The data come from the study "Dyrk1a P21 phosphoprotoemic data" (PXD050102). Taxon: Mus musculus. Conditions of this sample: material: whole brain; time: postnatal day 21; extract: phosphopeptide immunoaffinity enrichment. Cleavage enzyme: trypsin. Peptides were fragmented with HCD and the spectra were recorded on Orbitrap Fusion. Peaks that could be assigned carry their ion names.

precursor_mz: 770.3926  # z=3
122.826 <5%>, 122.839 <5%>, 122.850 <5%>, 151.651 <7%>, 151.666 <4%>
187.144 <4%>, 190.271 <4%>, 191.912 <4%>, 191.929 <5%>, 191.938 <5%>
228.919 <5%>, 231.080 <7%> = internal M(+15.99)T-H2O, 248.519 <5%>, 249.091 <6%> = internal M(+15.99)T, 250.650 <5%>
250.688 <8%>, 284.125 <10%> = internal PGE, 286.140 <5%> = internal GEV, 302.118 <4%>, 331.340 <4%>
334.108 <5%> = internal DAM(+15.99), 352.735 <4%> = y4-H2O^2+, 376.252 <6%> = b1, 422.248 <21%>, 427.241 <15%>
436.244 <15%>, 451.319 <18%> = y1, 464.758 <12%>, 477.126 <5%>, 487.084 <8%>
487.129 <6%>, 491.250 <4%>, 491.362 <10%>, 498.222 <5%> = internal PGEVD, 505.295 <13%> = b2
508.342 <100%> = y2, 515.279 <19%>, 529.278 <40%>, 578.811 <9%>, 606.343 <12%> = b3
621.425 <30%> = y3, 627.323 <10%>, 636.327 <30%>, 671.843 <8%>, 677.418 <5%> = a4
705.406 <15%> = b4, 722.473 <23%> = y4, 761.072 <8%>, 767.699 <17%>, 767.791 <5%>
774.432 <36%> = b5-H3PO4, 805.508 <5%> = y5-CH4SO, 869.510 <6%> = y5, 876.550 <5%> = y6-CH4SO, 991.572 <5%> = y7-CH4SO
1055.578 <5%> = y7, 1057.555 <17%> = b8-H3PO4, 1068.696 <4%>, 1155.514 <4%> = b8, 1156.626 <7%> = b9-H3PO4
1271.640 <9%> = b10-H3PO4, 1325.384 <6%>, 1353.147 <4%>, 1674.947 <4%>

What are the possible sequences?
(+304.21)-AETVS(+79.97)PGEVDAM(+15.99)TLGK(+304.21) (confidence 99%)

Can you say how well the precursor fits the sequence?
Theoretical m/z = 770.3912, thus error = +1.8 ppm.